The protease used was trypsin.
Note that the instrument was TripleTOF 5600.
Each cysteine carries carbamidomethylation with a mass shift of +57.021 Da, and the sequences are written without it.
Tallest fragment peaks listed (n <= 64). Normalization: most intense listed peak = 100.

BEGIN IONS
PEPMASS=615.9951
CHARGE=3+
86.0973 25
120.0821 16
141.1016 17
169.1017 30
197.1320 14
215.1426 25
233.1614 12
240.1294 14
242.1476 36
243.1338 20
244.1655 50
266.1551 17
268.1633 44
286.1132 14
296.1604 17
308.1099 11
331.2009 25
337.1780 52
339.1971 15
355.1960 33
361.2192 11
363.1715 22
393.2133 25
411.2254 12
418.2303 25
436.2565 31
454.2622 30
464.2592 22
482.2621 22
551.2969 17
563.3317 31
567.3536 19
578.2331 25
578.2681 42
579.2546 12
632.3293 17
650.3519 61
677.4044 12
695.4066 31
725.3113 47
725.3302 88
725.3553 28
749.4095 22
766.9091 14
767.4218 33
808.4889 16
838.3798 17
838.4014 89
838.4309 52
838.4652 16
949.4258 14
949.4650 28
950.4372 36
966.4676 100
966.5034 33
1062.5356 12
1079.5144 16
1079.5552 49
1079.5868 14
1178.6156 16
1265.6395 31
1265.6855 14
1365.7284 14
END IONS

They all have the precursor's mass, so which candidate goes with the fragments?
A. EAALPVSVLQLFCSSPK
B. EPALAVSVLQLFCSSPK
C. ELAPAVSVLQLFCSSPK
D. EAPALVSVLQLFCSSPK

Answer C: ELAPAVSVLQLFCSSPK.

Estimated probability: 99%
Annotated peaks: [(86.0973, "immonium L/I"), (120.0821, "immonium F"), (215.1426, "a2"), (242.1476, "LQ internal"), (243.1338, "b2"), (244.1655, "y2"), (268.1633, "PAV internal"), (296.1604, "b3-18"), (331.2009, "y3"), (355.1960, "PAVS internal"), (363.1715, "y6^2"), (393.2133, "b4-18"), (411.2254, "b4"), (418.2303, "y4"), (454.2622, "a5"), (464.2592, "b5-18"), (482.2621, "b5"), (567.3536, "PAVSVL internal"), (578.2681, "y5"), (650.3519, "b7-18"), (725.3302, "y6"), (749.4095, "b8-18"), (766.9091, "y14^2"), (767.4218, "b8"), (838.4014, "y7"), (966.4676, "y8"), (1062.5356, "y9-17"), (1079.5552, "y9"), (1178.6156, "y10"), (1265.6395, "y11")]